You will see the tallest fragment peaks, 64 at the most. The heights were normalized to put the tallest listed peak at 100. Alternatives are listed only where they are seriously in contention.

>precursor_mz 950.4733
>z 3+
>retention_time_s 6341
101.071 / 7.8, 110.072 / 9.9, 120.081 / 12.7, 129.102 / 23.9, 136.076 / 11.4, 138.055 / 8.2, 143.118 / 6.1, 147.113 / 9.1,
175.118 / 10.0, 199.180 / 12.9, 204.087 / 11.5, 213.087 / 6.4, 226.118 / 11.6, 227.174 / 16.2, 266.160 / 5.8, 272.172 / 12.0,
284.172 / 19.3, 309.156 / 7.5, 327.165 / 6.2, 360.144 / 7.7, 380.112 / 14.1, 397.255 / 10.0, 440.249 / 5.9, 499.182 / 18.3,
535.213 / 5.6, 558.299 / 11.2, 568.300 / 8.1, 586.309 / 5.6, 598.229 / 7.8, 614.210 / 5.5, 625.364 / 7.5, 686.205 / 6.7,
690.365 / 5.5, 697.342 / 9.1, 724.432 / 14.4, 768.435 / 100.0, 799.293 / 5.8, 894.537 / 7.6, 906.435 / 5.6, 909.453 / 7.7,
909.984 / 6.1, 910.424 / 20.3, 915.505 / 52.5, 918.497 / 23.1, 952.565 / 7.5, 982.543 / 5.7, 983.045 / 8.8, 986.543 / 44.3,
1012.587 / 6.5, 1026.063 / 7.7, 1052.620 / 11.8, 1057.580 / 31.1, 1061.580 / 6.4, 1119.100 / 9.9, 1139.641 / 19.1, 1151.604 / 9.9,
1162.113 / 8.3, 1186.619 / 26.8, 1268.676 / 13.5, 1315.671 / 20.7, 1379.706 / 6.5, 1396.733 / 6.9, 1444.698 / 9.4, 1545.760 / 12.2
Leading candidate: IC[Trioxidation]DFSNASKPQTIQESTGGIVEVLHK [85%]
Mods: trioxidation on C2
Chemical formula: C121H197N33O44S
Calculated monoisotopic mass: 2848.3913 Da
Precursor mass error: +2.4 ppm
Bonds covered: 17 of 25
Peak annotations:
147.113 y1
284.172 y2
397.255 y3
625.364 y5
724.432 y6
894.537 y8
1052.620 y10
1139.641 y11
1268.676 y12
1396.733 y13
918.497 y17++
982.543 y18++
1026.063 y19++
1061.580 y20++
1162.113 y22++
380.112 b3
614.210 b5
799.293 b7
129.102 y1-H2O
266.160 y2-H2O
1379.706 y13-NH3
690.365 y13-NH3++
909.984 y17-NH3++
309.156 internal PQT-H2O
327.165 internal PQT
440.249 internal PQTI
101.071 imm. Q
110.072 imm. H
120.081 imm. F
983.045 y18++ M+1

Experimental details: The sample was sourced from Mus musculus. The sample: genotype: wild type; material: intestine; extract: integral membrane fraction (carbonate-extracted); time: adult. Protein cleavage by trypsin.